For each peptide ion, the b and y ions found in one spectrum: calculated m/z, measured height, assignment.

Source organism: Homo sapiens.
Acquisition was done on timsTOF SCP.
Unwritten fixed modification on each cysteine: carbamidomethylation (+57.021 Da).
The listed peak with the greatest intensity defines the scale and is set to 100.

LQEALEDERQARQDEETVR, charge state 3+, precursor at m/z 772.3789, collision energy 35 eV
371.19 57 b(3)
438.71 95 y(7)++
504.28 54 y(4)
555.31 51 b(5)
616.30 83 y(10)++
633.32 75 y(5)
684.36 18 b(6)
694.36 35 y(11)++
758.88 100 y(12)++
799.38 42 b(7)
972.97 92 y(16)++
1021.47 87 b(17)++

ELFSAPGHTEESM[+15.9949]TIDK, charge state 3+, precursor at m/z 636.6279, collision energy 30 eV
243.13 32 b(2)
375.22 39 y(3)
390.20 36 b(3)
623.31 35 y(5)
632.28 47 y(11)++
680.81 50 y(12)++
710.34 25 y(6)
716.32 51 y(13)++
716.81 42 b(13)++
759.84 60 y(14)++
833.37 100 y(15)++
839.38 31 y(7)
968.42 25 y(8)
1069.49 18 b(10)

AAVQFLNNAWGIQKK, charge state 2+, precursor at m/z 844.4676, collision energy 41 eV
403.27 62 y(3)
517.28 92 b(5)
573.37 63 y(5)
744.40 40 b(7)
759.45 100 y(6)
830.49 75 y(7)
944.53 20 y(8)
1058.57 37 y(9)
1171.66 45 y(10)

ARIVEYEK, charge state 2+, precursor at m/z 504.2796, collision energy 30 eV
228.15 18 b(2)
276.16 14 y(2)
341.23 15 b(3)
439.22 24 y(3)
440.30 36 b(4)
568.26 13 y(4)
569.34 100 b(5)
667.33 8 y(5)
732.40 31 b(6)
780.41 17 y(6)
861.45 27 b(7)

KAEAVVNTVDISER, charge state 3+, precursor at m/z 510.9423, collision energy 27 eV
304.16 30 y(2)
329.18 21 b(3)
356.70 24 b(7)++
391.19 41 y(3)
400.22 39 b(4)
407.23 20 b(8)++
499.29 53 b(5)
504.28 21 y(4)
598.36 30 b(6)
614.33 13 b(12)++
619.30 100 y(5)
712.40 23 b(7)
718.37 24 y(6)
813.45 26 b(8)
819.42 14 y(7)
912.51 13 b(9)
933.46 28 y(8)
1027.54 7 b(10)

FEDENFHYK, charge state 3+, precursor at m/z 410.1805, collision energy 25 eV
310.18 52 y(2)
392.15 34 b(3)
419.20 69 y(6)++
447.24 100 y(3)
476.71 55 y(7)++
594.30 52 y(4)
635.23 33 b(5)
708.35 57 y(5)
837.39 25 y(6)
952.42 63 y(7)

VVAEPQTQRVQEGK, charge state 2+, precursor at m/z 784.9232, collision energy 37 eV
270.18 56 b(3)
333.18 51 y(3)
399.22 100 b(4)
461.24 39 y(4)
624.34 29 b(6)
716.40 40 y(6)
725.38 44 b(7)
844.46 39 y(7)
853.44 41 b(8)
945.51 21 y(8)
1108.61 29 b(10)
1170.62 11 y(10)

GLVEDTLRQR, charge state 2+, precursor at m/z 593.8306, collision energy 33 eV
270.18 100 b(3)
303.18 65 y(2)
459.28 54 y(3)
572.36 33 y(4)
615.30 23 b(6)
788.44 52 y(6)
884.48 38 b(8)
917.48 75 y(7)
1012.54 69 b(9)

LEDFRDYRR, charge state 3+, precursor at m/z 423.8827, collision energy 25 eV
247.65 39 y(3)++
456.74 37 y(6)++
514.26 37 y(7)++
548.26 35 b(8)++
578.78 86 y(8)++
609.31 18 y(4)
661.33 29 b(5)
776.36 100 b(6)

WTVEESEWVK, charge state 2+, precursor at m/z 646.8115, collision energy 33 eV
246.18 49 y(2)
288.13 53 b(2)
432.26 64 y(3)
516.25 59 b(4)
561.30 57 y(4)
645.29 62 b(5)
648.34 66 y(5)
777.38 96 y(6)
861.36 33 b(7)
906.42 79 y(7)
1005.49 100 y(8)
1106.54 44 y(9)
1146.51 42 b(9)